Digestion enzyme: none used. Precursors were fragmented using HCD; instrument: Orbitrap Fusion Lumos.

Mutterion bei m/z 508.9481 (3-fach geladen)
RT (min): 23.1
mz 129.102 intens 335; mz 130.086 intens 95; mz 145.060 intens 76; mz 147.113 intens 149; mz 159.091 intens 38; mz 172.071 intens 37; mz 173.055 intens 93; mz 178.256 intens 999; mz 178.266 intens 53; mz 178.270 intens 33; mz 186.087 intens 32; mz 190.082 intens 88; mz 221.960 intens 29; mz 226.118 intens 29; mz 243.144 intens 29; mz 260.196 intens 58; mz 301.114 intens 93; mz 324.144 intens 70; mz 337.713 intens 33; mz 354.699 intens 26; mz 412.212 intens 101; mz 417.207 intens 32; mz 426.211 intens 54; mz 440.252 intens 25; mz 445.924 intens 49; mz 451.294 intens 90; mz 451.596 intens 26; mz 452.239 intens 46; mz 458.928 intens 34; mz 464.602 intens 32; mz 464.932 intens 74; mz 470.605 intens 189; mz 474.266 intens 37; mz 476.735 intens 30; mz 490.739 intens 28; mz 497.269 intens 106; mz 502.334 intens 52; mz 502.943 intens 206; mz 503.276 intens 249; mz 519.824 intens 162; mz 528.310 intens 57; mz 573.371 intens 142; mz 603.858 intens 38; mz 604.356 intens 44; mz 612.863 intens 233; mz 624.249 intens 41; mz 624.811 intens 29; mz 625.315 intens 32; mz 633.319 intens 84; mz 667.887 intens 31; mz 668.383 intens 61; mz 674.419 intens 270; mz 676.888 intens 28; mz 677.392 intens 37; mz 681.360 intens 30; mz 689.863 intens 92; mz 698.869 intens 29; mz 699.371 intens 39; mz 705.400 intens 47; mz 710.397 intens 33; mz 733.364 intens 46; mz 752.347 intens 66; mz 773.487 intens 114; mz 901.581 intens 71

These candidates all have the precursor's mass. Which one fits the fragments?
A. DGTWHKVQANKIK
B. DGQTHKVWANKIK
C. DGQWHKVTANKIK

C, sequence DGQWHKVTANKIK. Totals of matched b and y ions: 10 for A, 12 for B and 21 for C.

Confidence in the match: confident
Annotated peaks:
mz,ion
129.102,y1-H2O
674.419,y6
503.276,parent-NH3+++
612.863,y10++
502.943,parent-H2O+++
470.605,y12+++
519.824,y9++
147.113,y1
573.371,y5
773.487,y7
130.086,y1-NH3
173.055,b2
301.114,b3
689.863,b12++
451.294,y8++
633.319,b11++
145.060,a2
901.581,y8
324.144,internal-WH
752.347,b6
668.383,y11-NH3++
260.196,y2
426.211,b7++
502.334,y4
705.400,y12++
452.239,internal-WHK
604.356,y10-NH3++
624.249,b5
159.091,Imm-W
603.858,y10-H2O++
677.392,y11++ iso1
337.713,y6++
186.087,internal-GQ
625.315,b11-NH3++ iso1
417.207,b7-H2O++
667.887,y11-H2O++
476.735,b8++
624.811,b11-NH3++
243.144,internal-NK
676.888,y11++
451.596,y11+++